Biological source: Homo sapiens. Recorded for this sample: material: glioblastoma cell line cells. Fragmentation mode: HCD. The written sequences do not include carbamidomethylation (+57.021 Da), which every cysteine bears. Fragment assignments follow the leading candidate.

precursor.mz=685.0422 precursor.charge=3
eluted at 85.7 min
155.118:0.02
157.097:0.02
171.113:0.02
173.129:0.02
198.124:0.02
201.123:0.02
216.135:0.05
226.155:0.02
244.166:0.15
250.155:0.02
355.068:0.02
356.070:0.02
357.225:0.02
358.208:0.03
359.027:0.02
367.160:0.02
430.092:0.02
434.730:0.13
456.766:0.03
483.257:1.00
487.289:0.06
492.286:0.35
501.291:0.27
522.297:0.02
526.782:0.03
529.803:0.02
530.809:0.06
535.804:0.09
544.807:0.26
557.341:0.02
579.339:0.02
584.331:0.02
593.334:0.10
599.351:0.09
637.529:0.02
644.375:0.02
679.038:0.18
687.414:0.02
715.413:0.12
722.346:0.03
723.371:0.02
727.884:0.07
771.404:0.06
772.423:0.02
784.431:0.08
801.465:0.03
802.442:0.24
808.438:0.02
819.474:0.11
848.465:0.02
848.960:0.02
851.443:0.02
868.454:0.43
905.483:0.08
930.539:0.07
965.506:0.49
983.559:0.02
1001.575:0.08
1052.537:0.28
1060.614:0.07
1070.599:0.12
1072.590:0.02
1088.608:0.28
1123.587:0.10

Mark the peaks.
- a2, 173.129
- SK-H2O internal, 198.124
- b2, 201.123
- SK internal, 216.135
- y2-H2O, 226.155
- y2, 244.166
- b3, 357.225
- y3, 358.208
- PPGD internal, 367.160
- y8 2+, 434.730
- b9-H2O 2+, 456.766
- y9 2+, 483.257
- b10-H2O 2+, 492.286
- b10 2+, 501.291
- b11-H2O 2+, 535.804
- b11 2+, 544.807
- b5, 557.341
- b12-H2O 2+, 584.331
- b12 2+, 593.334
- y5, 599.351
- b6, 644.375
- precursor-H2O 3+, 679.038
- a7, 687.414
- b7, 715.413
- b15 2+, 727.884
- y7, 771.404
- b16 2+, 784.431
- b8, 802.442
- b17 2+, 848.465
- b17 2+ iso1, 848.960
- y8, 868.454
- b18 2+, 905.483
- b9, 930.539
- y9, 965.506
- b10, 1001.575
- y10, 1052.537
- a11, 1060.614
- b11-H2O, 1070.599
- b11, 1088.608
- y11, 1123.587

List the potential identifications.
SLRSISASKASPPGDLQNPK [99%]